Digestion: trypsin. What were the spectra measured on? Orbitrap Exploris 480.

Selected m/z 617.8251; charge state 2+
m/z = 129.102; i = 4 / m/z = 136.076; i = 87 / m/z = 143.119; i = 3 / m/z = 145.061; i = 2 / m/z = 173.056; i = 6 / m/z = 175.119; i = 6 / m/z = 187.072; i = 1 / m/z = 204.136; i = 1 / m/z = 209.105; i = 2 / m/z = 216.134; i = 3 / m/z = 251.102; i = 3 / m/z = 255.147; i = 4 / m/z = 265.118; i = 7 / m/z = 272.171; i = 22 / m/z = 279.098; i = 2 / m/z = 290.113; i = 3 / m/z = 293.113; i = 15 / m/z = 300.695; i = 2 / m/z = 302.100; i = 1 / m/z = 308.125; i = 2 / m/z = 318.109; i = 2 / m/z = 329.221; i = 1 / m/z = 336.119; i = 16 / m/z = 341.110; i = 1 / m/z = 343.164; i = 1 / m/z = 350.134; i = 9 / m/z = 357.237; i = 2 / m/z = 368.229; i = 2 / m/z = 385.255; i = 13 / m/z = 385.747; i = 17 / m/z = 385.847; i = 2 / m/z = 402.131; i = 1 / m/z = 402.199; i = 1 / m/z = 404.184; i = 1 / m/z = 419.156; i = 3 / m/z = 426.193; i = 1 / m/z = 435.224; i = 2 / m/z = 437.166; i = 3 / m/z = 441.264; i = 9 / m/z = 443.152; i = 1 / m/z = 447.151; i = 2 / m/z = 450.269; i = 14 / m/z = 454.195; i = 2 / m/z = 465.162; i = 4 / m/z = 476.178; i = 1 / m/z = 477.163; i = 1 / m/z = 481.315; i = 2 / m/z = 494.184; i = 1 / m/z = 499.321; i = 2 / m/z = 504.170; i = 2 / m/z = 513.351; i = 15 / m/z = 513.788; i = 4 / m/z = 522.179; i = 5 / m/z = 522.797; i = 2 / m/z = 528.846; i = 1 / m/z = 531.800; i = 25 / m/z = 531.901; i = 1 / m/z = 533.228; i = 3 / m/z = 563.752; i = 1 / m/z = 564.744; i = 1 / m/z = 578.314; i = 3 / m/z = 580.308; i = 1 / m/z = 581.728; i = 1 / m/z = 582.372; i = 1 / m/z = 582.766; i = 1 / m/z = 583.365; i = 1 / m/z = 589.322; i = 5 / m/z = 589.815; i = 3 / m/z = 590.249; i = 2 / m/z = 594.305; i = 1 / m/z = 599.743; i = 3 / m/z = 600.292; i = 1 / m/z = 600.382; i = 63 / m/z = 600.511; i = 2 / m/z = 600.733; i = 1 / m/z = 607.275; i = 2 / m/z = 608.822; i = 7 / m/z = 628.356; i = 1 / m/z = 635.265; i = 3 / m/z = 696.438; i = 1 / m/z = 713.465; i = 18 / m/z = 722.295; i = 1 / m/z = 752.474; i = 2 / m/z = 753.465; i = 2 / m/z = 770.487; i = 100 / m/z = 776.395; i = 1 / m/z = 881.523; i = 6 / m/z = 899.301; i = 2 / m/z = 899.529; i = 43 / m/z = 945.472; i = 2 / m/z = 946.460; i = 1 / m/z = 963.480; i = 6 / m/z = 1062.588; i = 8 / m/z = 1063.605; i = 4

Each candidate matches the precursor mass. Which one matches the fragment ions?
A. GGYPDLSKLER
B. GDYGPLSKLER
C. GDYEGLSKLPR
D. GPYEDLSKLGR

C.

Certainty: 99%
Labelled peaks:
175.12: y1+
272.17: y2+
385.26: y3+
513.35: y4+
600.38: y5+
300.70: y5++
713.47: y6+
357.24: y6++
770.49: y7+
385.75: y7++
899.53: y8+
450.27: y8++
1062.59: y9+
531.80: y9++
173.06: b2+
336.12: b3+
465.16: b4+
522.18: b5+
635.27: b6+
722.30: b7+
963.48: b9+
255.15: y2-NH3+
368.23: y3-NH3+
582.37: y5-H2O+
696.44: y6-NH3+
752.47: y7-H2O+
753.47: y7-NH3+
881.52: y8-H2O+
441.26: y8-H2O++
522.80: y9-H2O++
580.31: y10-H2O++
318.11: b3-H2O+
447.15: b4-H2O+
504.17: b5-H2O+
945.47: b9-H2O+
946.46: b9-NH3+
145.06: a2+
308.13: a3+
437.17: a4+
494.18: a5+
607.28: a6+
608.82: precursor-H2O++
187.07: internal EG
216.13: internal SK
251.10: internal DY-CO
265.12: internal YE-CO
279.10: internal DY
293.11: internal YE
350.13: internal YEG
136.08: imm. Y